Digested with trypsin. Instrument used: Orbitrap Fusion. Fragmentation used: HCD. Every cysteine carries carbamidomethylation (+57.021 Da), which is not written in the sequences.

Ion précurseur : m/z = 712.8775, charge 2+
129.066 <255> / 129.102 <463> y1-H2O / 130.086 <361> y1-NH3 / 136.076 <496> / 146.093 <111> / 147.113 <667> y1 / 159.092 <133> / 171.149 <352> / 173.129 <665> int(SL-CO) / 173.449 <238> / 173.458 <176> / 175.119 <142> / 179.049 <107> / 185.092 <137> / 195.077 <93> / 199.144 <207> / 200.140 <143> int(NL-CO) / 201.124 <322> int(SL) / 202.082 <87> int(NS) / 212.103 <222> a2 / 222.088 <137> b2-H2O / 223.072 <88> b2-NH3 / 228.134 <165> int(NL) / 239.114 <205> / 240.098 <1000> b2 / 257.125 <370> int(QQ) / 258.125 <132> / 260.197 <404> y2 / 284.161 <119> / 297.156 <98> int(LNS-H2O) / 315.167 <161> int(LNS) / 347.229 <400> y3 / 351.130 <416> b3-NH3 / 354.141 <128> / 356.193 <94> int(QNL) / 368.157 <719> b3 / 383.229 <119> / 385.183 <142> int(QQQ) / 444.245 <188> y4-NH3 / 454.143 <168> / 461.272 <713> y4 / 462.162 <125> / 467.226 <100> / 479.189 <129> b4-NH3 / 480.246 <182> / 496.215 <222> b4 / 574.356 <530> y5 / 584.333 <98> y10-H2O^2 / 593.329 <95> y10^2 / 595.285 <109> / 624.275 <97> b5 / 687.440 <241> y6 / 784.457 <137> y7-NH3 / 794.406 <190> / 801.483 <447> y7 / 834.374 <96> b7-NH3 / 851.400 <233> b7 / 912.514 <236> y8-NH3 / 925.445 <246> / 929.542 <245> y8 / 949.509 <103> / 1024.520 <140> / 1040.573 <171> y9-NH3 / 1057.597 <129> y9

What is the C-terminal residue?
K, lysine.

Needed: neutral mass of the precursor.
The neutral mass is 1423.740 Da, from (m/z − 1.00728) × 2.

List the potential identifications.
(pyro)-QQQQQNLLNSLK
Certainty: confident